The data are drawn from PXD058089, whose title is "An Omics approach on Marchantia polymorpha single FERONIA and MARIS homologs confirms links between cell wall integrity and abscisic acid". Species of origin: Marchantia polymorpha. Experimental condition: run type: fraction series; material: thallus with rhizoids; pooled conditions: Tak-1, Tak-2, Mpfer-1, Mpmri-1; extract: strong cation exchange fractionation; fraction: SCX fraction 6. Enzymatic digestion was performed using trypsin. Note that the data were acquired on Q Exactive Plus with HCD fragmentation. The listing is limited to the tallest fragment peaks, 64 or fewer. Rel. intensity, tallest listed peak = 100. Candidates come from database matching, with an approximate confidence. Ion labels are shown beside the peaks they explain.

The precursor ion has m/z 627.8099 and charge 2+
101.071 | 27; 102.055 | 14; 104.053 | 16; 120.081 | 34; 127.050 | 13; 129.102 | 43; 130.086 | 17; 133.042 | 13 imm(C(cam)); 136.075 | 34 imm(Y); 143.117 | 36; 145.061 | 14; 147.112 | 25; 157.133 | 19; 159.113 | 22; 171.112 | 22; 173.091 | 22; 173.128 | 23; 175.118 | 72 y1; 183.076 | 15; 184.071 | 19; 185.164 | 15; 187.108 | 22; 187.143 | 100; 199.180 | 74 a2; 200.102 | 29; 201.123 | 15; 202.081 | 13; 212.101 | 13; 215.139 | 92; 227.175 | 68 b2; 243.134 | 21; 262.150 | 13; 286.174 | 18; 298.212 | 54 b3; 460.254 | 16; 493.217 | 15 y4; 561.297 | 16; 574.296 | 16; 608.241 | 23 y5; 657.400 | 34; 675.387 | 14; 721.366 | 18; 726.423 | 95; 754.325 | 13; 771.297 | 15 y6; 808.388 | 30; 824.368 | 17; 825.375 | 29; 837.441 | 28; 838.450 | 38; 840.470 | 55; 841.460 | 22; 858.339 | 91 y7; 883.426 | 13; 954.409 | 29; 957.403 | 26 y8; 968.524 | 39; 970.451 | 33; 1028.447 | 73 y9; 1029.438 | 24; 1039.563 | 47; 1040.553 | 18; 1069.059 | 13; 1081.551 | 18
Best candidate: ILAVSYDSC(+57.02)AR
Estimated confidence: near certain, 99%
Alternative assignments: nothing close
Modified residues: carbamidomethylation on C9
Monoisotopic mass: 1253.6074 Da
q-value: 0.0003
Precursor neutral mass: 1253.605 Da
Stretches of unproven order: S8-A10